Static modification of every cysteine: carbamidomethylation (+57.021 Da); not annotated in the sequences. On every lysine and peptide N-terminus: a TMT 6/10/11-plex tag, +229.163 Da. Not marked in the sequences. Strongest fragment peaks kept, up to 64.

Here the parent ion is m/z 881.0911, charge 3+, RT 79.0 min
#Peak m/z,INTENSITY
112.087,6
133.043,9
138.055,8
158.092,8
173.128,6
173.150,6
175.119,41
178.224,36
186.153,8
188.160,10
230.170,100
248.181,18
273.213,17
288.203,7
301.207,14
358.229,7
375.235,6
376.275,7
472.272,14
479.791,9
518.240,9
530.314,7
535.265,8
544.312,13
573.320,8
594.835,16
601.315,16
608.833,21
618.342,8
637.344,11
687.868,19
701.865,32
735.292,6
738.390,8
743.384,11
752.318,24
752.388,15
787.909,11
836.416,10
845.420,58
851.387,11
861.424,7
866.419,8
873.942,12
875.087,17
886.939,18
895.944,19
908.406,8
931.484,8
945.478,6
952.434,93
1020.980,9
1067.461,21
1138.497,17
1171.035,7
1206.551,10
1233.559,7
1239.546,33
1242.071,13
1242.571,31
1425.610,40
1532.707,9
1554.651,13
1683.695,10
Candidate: AGNEKEEGETADTVGCCSLR
Est. probability: 99%
Modifications: only the fixed ones | Chemical formula: C100[13C]8H179N29[15N]2O41S2 | Calculated monoisotopic mass: 2640.2525 Da | Precursor mass error: -0.4 ppm | Bonds covered: 18 of 19 | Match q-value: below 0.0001 | Order not shown by the fragments: G15-C16
Peak labels:
112.087,immonium R-NH3
133.043,immonium C(cam)
158.092,y1-NH3
175.119,y1
230.170,tag ion
273.213,a1
288.203,y2
301.207,b1
358.229,b2
375.235,y3
472.272,b3
479.791,b5 2+
518.240,y4-NH3
535.265,y4
544.312,b6 2+
573.320,a4
601.315,b4
608.833,b7 2+
637.344,b8 2+
701.865,b9 2+
735.292,y6-NH3
743.384,b10-H2O 2+
752.318,y6
752.388,b10 2+
787.909,b11 2+
836.416,b12-H2O 2+
845.420,b12 2+
851.387,y7
875.087,prec-H2O 3+
886.939,b13-H2O 2+
895.944,b13 2+
945.478,b14 2+
952.434,y8
1020.980,y16 2+
1067.461,y9
1138.497,y10
1171.035,y19 2+
1239.546,y11
1425.610,y13
1554.651,y14
1683.695,y15

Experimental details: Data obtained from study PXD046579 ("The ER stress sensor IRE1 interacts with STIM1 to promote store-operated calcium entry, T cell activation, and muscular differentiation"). Biological source: Mus musculus. Recorded for this sample: strain: mouse embryonic fibroblasts; material: cells; medium: 25 mM glucose medium; extract: Fe-NTA phosphopeptide enrichment; mixed genotypes: IRE1 knockout and IRE1 knockout with IRE1-HA re-expression. The proteins had been digested by trypsin. Acquired on Orbitrap Fusion Lumos with HCD.